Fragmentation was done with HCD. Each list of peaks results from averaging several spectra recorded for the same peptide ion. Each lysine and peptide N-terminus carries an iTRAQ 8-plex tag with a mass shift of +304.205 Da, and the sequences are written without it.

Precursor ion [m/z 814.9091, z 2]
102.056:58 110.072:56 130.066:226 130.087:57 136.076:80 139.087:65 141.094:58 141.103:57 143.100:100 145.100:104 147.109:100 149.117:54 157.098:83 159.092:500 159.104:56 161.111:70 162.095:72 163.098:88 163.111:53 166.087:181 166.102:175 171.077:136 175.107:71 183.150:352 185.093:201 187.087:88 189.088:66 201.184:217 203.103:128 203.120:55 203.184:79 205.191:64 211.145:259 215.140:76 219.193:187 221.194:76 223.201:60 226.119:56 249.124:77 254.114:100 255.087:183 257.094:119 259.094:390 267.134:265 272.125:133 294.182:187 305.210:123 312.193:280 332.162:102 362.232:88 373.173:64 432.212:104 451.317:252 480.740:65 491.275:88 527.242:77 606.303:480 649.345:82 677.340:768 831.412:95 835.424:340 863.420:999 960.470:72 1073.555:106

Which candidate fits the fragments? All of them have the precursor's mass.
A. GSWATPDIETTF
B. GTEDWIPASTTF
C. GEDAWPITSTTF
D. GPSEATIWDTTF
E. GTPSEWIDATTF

C.

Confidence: high, 99%
Annotated peaks: 102.056 (imm E); 159.092 (imm W); 166.087 (y1); 249.124 (y2-18); 267.134 (y2); 294.182 (PIT-18 internal); 305.210 (intact tag); 312.193 (PIT internal); 362.232 (b1); 491.275 (b2); 606.303 (b3); 649.345 (a4); 677.340 (b4); 835.424 (a5); 863.420 (b5); 960.470 (b6); 1073.555 (b7)